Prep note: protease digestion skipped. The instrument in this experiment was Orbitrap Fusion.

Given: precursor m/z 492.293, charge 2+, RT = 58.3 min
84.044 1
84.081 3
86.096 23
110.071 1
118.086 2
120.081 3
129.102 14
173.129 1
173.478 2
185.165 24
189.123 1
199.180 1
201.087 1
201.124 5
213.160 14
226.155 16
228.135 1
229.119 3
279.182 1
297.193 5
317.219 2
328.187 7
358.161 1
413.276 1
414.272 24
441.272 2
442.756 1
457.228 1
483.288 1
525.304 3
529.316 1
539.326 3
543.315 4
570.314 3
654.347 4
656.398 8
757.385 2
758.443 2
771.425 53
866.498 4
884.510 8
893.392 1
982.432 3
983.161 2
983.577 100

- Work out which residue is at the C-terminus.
  The residue is valine (V).

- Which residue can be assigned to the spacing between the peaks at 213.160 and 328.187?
  The residue mass of aspartate (D) is 115.027, which matches the gap of 115.027.

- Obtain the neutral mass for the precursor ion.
  Applying (m/z − 1.00728) × 2 yields 982.571 Da.

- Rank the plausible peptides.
  VLDLEPKAV (prob. 0.99)

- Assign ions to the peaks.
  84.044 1 imm(E-H2O)
84.081 3 imm(K-NH3)
86.096 23 imm(L/I)
110.071 1 ?
118.086 2 y1+
120.081 3 ?
129.102 14 ?
173.129 1 ?
173.478 2 ?
185.165 24 a2+
189.123 1 y2+
199.180 1 ?
201.087 1 ?
201.124 5 internal-LD-CO
213.160 14 b2+
226.155 16 internal-PK
228.135 1 ?
229.119 3 internal-LD
279.182 1 ?
297.193 5 internal-PKA
317.219 2 y3+
328.187 7 b3+
358.161 1 internal-DLE
413.276 1 a4+
414.272 24 y4+
441.272 2 b4+
442.756 1 y8++
457.228 1 ?
483.288 1 parent-H2O++
525.304 3 y5-H2O+
529.316 1 ?
539.326 3 ?
543.315 4 y5+
570.314 3 b5+
654.347 4 ?
656.398 8 y6+
757.385 2 ?
758.443 2 ?
771.425 53 y7+
866.498 4 b8+
884.510 8 y8+
893.392 1 ?
982.432 3 ?
983.161 2 ?
983.577 100 parent+

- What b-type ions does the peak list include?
  b2, b3, b4, b5 and b8.

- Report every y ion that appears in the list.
  y1, y2, y3, y4, y5, y6, y7 and y8.

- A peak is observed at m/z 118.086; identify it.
  m/z 118.086 is assigned as y1+, that is, the last residue (V), charge 1+.

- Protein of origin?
  Coilin (COIL, P38432), residues 145 to 153.